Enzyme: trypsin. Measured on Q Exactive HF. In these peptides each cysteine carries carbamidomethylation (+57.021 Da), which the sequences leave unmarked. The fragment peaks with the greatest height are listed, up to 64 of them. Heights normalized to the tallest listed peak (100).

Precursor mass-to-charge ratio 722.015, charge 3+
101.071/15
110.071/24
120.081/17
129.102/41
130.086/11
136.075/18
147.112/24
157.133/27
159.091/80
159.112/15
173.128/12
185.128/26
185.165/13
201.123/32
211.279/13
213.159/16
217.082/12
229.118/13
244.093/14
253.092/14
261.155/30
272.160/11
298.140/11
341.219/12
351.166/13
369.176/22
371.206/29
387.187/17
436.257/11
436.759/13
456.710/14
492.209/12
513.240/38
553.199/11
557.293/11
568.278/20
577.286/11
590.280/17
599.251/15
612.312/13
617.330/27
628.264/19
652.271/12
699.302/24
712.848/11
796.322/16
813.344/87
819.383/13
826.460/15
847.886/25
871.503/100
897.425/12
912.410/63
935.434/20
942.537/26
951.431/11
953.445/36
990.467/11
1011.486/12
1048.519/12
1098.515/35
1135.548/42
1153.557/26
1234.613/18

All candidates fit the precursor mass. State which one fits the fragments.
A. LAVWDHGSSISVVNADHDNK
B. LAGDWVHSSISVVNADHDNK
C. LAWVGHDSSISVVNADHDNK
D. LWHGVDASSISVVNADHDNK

Candidate C, LAWVGHDSSISVVNADHDNK. Matching the b and y ions to the spectrum gives 16 for A, 15 for B, 19 for C and 13 for D.

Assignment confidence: 0.90
Assignments: immonium H 110.071 | y1-H2O 129.102 | y1-NH3 130.086 | y1 147.112 | a2 157.133 | immonium W 159.091 | SI-CO internal 173.128 | b2 185.128 | SI internal 201.123 | HD internal 253.092 | y2 261.155 | b3 371.206 | y8²⁺ 456.710 | y4 513.240 | b11-H2O²⁺ 568.278 | b11²⁺ 577.286 | y5 628.264 | y6 699.302 | y7-NH3 796.322 | y7 813.344 | y15²⁺ 819.383 | y16²⁺ 847.886 | y17²⁺ 897.425 | y8 912.410 | b9-H2O 935.434 | b9 953.445 | y18²⁺ 990.467 | y9 1011.486 | b10-H2O 1048.519 | y10 1098.515 | b11-H2O 1135.548 | b11 1153.557 | b12-H2O 1234.613